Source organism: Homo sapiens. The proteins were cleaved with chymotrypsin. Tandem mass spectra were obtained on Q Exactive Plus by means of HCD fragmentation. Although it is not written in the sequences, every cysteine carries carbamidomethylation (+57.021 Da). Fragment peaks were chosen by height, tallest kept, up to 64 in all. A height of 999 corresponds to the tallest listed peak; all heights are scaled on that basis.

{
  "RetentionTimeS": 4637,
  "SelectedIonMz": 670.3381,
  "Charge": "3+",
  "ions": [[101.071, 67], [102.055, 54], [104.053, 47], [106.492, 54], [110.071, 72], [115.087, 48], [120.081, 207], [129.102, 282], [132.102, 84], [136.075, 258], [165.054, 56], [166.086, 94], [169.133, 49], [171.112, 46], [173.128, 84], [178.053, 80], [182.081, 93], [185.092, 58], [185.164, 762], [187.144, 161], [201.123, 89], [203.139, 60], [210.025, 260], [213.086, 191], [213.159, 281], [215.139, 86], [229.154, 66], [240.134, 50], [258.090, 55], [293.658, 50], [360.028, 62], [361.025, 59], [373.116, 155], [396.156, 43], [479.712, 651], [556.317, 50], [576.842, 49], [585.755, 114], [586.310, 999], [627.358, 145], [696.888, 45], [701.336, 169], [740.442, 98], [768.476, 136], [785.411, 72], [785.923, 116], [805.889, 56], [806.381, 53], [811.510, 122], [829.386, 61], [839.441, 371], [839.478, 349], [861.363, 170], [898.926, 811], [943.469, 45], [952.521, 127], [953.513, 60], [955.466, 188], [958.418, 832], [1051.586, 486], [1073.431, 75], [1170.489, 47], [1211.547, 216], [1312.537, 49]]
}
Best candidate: VLGSARLAAPDPCDPQRW
Confidence in the match: almost certain
Lower-ranked matches: -
Elemental formula: C87H137N27O26S
Mass error: -1.2 ppm
Backbone bonds with an ion: 9 of 17
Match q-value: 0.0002
Species: Homo sapiens
Neutral mass: 2007.992 Da
Order taken from the database: G3-A8, P15-W18
Assigned peaks: 586.310 y4; 293.658 y4++; 701.336 y5; 861.363 y6; 958.418 y7; 479.712 y7++; 1073.431 y8; 1170.489 y9; 585.755 y9++; 898.926 y16++; 955.466 y17++; 213.159 b2; 768.476 b8; 1051.586 b11; 185.164 a2; 171.112 LG internal; 185.092 PD-CO internal; 213.086 PD internal; 240.134 AAP internal; 258.090 PC internal; 373.116 DPC internal; 101.071 imm(Q)